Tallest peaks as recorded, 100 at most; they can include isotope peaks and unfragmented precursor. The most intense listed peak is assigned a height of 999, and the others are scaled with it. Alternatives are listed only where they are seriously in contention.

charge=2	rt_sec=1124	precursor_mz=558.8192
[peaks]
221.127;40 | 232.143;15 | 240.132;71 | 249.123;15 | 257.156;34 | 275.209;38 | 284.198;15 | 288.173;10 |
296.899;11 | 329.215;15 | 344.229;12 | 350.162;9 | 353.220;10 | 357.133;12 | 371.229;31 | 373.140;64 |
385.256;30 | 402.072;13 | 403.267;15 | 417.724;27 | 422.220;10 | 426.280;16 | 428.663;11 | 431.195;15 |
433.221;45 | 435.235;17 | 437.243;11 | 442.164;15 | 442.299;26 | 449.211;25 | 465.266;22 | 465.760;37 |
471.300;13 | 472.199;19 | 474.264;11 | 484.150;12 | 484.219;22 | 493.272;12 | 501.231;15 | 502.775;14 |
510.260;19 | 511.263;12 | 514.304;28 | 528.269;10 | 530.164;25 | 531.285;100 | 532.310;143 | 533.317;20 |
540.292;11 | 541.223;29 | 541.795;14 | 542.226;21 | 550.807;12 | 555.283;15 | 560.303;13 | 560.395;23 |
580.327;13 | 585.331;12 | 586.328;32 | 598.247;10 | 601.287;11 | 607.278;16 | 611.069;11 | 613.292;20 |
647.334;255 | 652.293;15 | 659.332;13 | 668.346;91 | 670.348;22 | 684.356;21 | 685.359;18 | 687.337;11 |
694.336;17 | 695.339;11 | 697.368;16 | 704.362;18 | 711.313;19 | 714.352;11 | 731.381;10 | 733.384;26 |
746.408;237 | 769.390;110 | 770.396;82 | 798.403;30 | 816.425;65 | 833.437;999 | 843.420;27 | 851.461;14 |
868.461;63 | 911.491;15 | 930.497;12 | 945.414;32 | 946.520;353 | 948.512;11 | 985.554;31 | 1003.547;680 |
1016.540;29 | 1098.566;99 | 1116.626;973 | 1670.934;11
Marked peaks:
y2 +KK: 275.209
y3 +Q: 403.267
y4 +E: 532.310
y5 +D: 647.334
y6 +V: 746.408
y7 +S: 833.437
y8 +I: 946.520
y9 +G: 1003.547
b3 +LGI: 284.198
b4 +S: 371.229
b6 +VD: 585.331
y3-H2O: 385.256
y4-H2O: 514.304
y9-H2O 2+: 493.272
b4-H2O: 353.220
parent: 1116.626
int DEQK: 501.231
y4 13C: 533.317
Peptide: LGISVDEQKK
Confidence in the match: almost certain
Mods: none
Calculated monoisotopic mass: 1115.6186 Da
Precursor error: +4.7 ppm
Explained intensity: 65%
Bond coverage: 8 of 9
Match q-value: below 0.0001
Taxon: Flavobacterium johnsoniae

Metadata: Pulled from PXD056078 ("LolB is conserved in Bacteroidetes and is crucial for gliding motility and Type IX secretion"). organism=Flavobacterium johnsoniae. Enzymatic digestion was performed using trypsin. For these measurements the instrument was timsTOF Pro.